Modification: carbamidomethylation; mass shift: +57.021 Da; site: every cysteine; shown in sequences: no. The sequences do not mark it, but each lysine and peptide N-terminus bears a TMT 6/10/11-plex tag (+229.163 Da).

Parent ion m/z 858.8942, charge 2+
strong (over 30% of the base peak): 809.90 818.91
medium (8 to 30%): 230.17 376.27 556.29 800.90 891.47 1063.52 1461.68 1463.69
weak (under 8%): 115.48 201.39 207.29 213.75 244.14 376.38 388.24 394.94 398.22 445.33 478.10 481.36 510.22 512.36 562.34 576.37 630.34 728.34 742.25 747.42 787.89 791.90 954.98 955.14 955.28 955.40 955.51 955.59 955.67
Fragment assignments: 230.17 cleaved tag | 376.27 y1 | 388.24 a2 | 556.29 b4-H3PO4 | 562.34 y3 | 728.34 b6-H3PO4 | 747.42 y5 | 809.90 p-H3PO4++ | 891.47 y7 | 1063.52 y9
Match: GEGT[Phospho]GDGSGQGEK (prob. 90%)
Mods: phosphorylation on T4
Formula: C60[13C]8H112N17[15N]2O30P
Explained intensity: 53%
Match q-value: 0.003
Precursor neutral mass: 1715.774 Da
Residues whose order the peaks leave open: G1-T4, G5-D6, G7-S8, G9-Q10, G11-E12

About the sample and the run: The biological material was derived from Chlamydomonas reinhardtii. The sample: method: TMT 6-plex, Q Exactive Plus. Enzymatic digestion was performed using trypsin. How were the ions fragmented? By HCD.